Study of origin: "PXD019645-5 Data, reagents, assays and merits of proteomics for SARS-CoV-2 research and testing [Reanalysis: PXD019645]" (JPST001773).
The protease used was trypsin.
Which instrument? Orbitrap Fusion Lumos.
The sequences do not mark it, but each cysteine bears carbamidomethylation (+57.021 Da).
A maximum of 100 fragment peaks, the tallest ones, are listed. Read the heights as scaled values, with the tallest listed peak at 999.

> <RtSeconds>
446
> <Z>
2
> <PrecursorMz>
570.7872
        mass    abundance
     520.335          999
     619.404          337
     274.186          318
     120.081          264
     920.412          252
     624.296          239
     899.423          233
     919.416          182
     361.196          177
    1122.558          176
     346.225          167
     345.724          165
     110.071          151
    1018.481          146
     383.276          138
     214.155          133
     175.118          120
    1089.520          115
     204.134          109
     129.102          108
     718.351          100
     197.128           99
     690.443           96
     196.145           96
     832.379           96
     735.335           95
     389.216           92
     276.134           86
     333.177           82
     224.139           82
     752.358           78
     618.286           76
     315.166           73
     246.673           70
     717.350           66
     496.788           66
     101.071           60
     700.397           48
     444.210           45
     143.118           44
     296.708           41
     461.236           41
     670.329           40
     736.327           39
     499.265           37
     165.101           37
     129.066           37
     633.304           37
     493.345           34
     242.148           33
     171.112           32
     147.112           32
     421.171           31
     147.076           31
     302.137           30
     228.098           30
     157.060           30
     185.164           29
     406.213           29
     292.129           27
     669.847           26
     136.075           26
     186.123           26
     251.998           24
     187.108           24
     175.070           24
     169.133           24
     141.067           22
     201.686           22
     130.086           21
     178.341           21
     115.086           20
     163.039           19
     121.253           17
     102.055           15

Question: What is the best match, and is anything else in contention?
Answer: QLFQYQEGK (0.99)

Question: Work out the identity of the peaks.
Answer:
F immonium 120.081
b7-NH3 920.412
y5 624.296
y7 899.423
b7-H2O 919.416
a2 214.155
y2 204.134
y1-H2O 129.102
y6-NH3 735.335
b3 389.216
y3 333.177
b2-H2O 224.139
y6 752.358
y3-H2O 315.166
a1 101.071
y4-NH3 444.210
y4 461.236
b4-H2O 499.265
b2 242.148
y1 147.112
int YQE 421.171
Y immonium 136.075
y2-H2O 186.123
y2-NH3 187.108
y1-NH3 130.086
E immonium 102.055

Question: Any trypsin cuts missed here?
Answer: The peptide contains none.